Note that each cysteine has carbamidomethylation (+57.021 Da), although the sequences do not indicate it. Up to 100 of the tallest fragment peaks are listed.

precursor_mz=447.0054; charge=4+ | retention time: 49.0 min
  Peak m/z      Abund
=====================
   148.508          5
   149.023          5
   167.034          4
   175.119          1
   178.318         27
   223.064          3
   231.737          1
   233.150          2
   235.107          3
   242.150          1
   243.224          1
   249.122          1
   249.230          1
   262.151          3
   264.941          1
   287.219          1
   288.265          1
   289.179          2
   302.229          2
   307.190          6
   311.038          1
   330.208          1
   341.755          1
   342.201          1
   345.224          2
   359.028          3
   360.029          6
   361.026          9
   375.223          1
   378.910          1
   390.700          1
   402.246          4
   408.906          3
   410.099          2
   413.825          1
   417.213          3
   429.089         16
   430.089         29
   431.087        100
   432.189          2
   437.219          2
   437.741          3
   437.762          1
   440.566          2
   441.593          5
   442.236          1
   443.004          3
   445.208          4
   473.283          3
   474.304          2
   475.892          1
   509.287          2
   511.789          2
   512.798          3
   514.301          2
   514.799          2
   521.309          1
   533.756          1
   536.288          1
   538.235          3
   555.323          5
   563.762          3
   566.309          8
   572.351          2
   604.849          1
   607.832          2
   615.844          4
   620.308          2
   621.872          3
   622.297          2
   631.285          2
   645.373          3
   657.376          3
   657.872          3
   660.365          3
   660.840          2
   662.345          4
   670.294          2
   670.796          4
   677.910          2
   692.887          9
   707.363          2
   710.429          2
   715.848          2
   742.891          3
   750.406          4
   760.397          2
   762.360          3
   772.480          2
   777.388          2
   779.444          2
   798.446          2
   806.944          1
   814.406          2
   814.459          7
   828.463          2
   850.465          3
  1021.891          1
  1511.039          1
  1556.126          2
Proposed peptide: RLDAVVNQVTISDARK
How sure: 0.90
Modified residues: none | Monoisotopic mass: 1783.9904 Da | Precursor mass error: +1.1 ppm | Cleavages seen: 10 of 15 | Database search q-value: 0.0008 | Neutral mass: 1783.992 Da | Residues the ladder does not order: Q8-S12, D13-A14
Labelled peaks:
692.89 z13++
566.31 y10++
555.32 b5+
615.84 y11++
750.41 c14++
402.25 c3+
657.87 c12++ isotope
657.38 c12++
473.28 c4+
828.46 c15++
509.29 y9++
607.83 z11++
572.35 c5+
287.22 c2+
806.94 z15++

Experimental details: The sample: organism: Homo sapiens; method: Orbitrap Fusion Lumos, trypsin digest, EThcD. The protease used was trypsin. Spectra were acquired by EThcD fragmentation.